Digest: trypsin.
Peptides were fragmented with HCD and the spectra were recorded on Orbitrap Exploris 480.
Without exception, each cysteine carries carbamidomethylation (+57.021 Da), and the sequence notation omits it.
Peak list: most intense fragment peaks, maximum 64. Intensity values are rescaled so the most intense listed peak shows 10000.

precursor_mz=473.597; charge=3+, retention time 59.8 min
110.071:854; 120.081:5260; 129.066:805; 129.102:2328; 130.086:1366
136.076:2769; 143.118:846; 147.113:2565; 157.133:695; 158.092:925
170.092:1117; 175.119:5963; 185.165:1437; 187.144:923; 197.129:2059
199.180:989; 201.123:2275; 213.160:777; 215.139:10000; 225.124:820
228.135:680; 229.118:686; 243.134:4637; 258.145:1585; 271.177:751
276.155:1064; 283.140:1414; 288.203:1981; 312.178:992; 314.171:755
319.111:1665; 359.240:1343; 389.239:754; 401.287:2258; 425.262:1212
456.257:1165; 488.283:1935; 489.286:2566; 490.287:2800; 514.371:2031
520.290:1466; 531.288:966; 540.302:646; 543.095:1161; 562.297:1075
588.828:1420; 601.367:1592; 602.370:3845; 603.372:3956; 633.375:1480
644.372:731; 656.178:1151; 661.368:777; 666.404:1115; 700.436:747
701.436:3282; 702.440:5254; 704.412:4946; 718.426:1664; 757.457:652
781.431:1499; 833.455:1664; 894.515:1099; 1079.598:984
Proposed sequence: IEPGQLDQLLHR (prob. 99%)
Theoretical neutral mass: 1417.7678 Da | Matched intensity: 28% | Bonds covered: 8 of 11
Peak identities: imm. H = 110.071; y1-NH3 = 158.092; y1 = 175.119; a2 = 215.139; b2-H2O = 225.124; b2 = 243.134; int. PGQ = 283.140; y2 = 312.178; y3 = 425.262; y9++ = 540.302; y10++ = 588.828; y5 = 666.404; y6 = 781.431; y7 = 894.515; y9 = 1079.598